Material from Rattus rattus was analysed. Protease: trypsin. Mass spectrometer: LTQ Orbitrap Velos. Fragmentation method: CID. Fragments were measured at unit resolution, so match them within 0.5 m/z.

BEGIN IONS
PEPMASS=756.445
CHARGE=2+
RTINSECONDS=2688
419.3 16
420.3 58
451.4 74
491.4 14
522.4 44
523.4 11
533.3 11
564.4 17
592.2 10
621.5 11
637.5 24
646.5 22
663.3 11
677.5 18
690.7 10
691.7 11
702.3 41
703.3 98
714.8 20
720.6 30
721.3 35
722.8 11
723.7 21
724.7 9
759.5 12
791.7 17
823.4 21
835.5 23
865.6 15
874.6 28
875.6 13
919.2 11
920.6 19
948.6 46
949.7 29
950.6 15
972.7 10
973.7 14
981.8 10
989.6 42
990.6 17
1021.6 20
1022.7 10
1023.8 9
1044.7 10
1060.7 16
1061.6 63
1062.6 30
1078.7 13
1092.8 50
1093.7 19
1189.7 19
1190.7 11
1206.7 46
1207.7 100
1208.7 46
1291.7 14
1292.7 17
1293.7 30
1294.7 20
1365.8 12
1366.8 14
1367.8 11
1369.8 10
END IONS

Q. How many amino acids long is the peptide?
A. 8 residues long.

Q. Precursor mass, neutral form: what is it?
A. Neutral mass = 2 × (m/z − 1.00728) = 1510.875 Da.

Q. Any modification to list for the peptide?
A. Yes; an iTRAQ 8-plex tag on the N-terminus and an iTRAQ 8-plex tag on K8.

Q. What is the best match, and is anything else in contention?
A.
- [iTRAQ8plex]-DATENLIK[iTRAQ8plex], 0.99

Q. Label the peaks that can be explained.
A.
  703.3 b4-H2O+
  451.4 y1+
  1061.6 b7+
  420.3 b1+
  1092.8 y7+
  948.6 b6+
  721.3 b4+
  1062.6 b7+ M+1
  949.7 b6+ M+1
  835.5 b5+
  1021.6 y6+
  920.6 y5+
  1093.7 y7+ M+1
  677.5 y3+
  791.7 y4+
  564.4 y2+ or a3+
  491.4 b2+
  1022.7 y6+ M+1
  1044.7 b7-NH3+

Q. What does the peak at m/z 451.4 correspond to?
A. The peak at m/z 451.4 is y1+: the last residue (K), charge 1+.

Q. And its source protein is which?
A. Testis expressed gene 10 (Predicted) (Tex10, A6KJF4, Rattus norvegicus), residues 497 to 504.